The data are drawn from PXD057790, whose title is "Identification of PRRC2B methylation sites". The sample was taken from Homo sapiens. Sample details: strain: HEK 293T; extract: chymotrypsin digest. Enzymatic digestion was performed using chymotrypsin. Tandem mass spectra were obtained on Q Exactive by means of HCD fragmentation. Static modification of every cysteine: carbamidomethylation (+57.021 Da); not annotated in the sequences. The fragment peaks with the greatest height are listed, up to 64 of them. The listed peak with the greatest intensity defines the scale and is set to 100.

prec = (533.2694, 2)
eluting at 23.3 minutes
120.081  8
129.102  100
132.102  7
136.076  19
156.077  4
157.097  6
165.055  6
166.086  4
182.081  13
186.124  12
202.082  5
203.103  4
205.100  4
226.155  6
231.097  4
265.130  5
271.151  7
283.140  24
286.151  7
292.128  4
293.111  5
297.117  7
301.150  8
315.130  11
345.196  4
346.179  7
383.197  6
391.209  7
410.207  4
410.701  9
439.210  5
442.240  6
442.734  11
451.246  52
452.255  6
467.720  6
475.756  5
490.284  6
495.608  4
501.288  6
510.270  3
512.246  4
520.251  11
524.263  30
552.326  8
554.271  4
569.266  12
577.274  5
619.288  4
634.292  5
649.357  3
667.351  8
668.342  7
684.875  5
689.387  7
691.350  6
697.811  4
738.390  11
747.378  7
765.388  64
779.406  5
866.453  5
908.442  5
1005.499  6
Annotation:
765.388 → y8
524.263 → prec-18^2+
283.140 → b3-18
569.266 → y6
520.251 → internal PVGHE
410.701 → b8^2+
301.150 → b3
747.378 → y8-18
391.209 → internal PVGH
346.179 → b7^2+
668.342 → y7
132.102 → y1
383.197 → y8^2+
467.720 → b10^2+
691.350 → b7
439.210 → b9^2+
475.756 → y10^2+
577.274 → internal PVGHEG
512.246 → y5
Best candidate: N[Deamidated]GKPVGHEGGL
Match confidence: firm
Competing matches: none found
Chemical formula: C45H72N14O16; Error: -0.8 ppm; Share of listed intensity explained: 35%; Cleavages seen: 9 of 10; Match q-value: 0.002; Source protein: Protein PRRC2B (PRRC2B, Q5JSZ5); Species: Homo sapiens